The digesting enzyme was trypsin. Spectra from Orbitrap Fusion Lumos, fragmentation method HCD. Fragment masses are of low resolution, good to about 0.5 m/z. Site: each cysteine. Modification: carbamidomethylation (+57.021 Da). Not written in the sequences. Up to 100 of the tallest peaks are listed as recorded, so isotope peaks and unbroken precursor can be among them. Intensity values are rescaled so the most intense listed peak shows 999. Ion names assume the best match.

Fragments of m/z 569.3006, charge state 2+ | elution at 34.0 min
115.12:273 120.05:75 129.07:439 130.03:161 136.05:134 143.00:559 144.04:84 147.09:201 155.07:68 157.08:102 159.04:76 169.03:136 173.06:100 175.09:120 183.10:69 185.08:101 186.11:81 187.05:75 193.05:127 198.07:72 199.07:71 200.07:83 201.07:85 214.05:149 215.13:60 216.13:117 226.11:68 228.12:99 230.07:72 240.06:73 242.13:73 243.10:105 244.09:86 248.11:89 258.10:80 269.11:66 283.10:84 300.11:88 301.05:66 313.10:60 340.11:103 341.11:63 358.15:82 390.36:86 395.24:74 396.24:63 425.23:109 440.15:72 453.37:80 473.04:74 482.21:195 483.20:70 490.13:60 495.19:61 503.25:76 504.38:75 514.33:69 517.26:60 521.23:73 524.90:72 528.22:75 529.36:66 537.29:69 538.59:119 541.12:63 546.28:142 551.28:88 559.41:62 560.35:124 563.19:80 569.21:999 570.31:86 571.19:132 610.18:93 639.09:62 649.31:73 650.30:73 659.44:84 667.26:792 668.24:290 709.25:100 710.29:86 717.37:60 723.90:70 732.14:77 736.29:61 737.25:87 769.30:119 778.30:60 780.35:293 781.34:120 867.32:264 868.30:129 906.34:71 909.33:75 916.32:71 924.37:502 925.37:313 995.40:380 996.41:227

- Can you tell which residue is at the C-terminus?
  K (lysine).

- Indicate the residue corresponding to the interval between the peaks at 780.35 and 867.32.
  A difference of 86.97 is observed; it matches serine (S), residue mass 87.03.

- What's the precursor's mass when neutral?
  Subtract 1.00728 from the m/z and multiply the result by 2: 1136.587 Da.

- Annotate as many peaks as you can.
  y1 147.09; y2 248.11; y3 395.24; y4 482.21; y5 610.18; y6 667.26; y7 780.35; y8 867.32; y9 924.37; y10 995.40; b2 143.00; b3 214.05; b5 358.15; b7 528.22; y1-H2O 129.07; y2-H2O 230.07; y6-H2O 649.31; b5-H2O 340.11; b8-NH3 639.09; a2 115.12; a4 243.10; prec-H2O²⁺ 560.35; F immonium 120.05; y4 13C 483.20; y6 13C 668.24; y7 13C 781.34; y8 13C 868.30; y9 13C 925.37; y10 13C 996.41

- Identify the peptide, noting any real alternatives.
  AAAGSIGQSFTK
Chance of being right: 0.99
Lower-ranked matches: none close